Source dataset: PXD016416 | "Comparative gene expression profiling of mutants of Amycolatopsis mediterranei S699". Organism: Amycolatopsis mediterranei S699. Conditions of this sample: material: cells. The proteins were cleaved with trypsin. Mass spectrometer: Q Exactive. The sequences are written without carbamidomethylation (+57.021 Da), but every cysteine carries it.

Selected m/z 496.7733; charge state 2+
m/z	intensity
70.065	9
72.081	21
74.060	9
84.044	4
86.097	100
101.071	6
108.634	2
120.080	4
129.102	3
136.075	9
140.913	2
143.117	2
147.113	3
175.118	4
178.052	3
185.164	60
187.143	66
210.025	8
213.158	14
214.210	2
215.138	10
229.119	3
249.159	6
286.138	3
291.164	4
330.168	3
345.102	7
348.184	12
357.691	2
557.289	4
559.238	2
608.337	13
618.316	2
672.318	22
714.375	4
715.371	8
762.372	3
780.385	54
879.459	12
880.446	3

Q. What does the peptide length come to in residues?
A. It contains 10 residues.

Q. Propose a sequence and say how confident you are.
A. IVGDLFGSGK (prob. 99%)

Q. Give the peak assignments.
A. 86.097: L/I immonium, 185.164: a2, 780.385: y8, 72.081: V immonium, 213.158: b2, 608.337: y6, 348.184: y4, 879.459: y9, 120.080: F immonium, 291.164: y3, 129.102: y1-18, 286.138: internal GDL, 229.119: internal DL, 147.113: y1, 762.372: y8-18

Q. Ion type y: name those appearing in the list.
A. y1, y3, y4, y6, y8 and y9.